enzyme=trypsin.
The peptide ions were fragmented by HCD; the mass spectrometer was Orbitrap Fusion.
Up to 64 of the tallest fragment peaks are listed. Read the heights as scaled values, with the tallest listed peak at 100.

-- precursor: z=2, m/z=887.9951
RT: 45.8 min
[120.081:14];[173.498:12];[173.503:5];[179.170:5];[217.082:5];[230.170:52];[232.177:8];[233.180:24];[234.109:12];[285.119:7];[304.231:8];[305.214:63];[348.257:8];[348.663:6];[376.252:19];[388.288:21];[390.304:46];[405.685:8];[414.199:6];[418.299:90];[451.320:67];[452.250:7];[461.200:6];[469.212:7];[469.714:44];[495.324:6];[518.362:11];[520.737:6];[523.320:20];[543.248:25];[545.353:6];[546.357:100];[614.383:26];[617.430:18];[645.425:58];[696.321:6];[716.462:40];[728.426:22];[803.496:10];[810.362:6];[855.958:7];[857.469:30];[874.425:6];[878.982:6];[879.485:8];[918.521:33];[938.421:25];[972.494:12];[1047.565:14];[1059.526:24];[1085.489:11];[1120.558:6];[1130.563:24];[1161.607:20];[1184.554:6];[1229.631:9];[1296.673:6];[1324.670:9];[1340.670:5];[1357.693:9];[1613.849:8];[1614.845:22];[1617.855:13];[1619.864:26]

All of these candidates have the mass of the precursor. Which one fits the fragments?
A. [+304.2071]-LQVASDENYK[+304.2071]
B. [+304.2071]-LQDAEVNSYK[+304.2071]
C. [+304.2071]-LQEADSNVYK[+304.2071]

Candidate A.

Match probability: 99%
Matched peaks:
mz,ion
305.214,intact tag
390.304,a1
418.299,b1
451.320,y1
518.362,a2
546.357,b2
614.383,y2
617.430,a3
645.425,b3
716.462,b4
728.426,y3
803.496,b5
857.469,y4
878.982,precursor-H2O^2
879.485,precursor-NH3^2
918.521,b6
972.494,y5
1047.565,b7
1059.526,y6
1130.563,y7
1161.607,b8
1229.631,y8
1296.673,a9
1324.670,b9
1340.670,y9-NH3
1357.693,y9